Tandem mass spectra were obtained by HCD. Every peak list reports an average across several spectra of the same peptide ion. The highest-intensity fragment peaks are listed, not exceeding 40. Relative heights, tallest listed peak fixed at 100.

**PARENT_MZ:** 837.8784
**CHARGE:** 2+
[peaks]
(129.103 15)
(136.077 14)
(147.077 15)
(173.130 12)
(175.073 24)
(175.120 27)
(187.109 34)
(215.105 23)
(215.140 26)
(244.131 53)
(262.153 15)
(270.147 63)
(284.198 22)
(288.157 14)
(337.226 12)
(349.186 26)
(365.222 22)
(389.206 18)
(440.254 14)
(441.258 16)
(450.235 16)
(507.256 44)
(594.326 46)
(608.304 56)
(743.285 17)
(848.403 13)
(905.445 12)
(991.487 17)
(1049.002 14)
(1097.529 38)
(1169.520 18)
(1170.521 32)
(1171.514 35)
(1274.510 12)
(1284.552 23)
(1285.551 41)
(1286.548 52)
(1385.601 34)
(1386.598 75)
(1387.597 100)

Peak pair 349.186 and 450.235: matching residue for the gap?
A residue mass of 101.048, that of threonine (T), matches the observed gap of 101.049.

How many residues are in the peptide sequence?
16 residues long.

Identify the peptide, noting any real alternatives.
#1 SSITDCMIICTGTSSR (prob. 0.99)

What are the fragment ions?
* 270.147 = b3-H2O
* 608.304 = y6
* 507.256 = y5
* 175.120 = y1
* 215.140 = int IT
* 349.186 = y3
* 175.073 = b2
* 389.206 = b4
* 450.235 = y4
* 147.077 = a2
* 262.153 = y2
* 288.157 = b3